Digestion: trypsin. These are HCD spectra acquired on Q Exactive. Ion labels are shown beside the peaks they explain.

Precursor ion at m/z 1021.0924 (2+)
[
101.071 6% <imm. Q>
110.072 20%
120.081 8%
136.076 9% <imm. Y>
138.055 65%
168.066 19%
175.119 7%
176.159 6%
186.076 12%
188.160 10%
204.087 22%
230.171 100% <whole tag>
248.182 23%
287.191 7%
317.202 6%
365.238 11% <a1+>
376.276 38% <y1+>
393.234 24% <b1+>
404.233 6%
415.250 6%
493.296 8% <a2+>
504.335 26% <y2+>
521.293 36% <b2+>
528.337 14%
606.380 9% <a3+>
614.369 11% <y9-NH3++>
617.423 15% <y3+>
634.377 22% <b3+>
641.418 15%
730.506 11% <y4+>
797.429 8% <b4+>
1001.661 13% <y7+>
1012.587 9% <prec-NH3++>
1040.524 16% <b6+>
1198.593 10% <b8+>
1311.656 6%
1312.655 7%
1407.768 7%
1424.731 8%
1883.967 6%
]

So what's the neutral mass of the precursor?
Using (m/z − 1.00728) × 2, the mass is 2040.170 Da.

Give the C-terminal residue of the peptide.
It is lysine (K).

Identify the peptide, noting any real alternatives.
[+229.1629]-YQIYQDGTLLIQK[+229.1629]
Confidence in the match: confident, 99%

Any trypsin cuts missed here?
The peptide contains none.

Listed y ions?
y1, y2, y3, y4 and y7.

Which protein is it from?
Matrix-remodeling-associated protein 5 (MXRA5, Q9NR99), residues 2395 to 2407.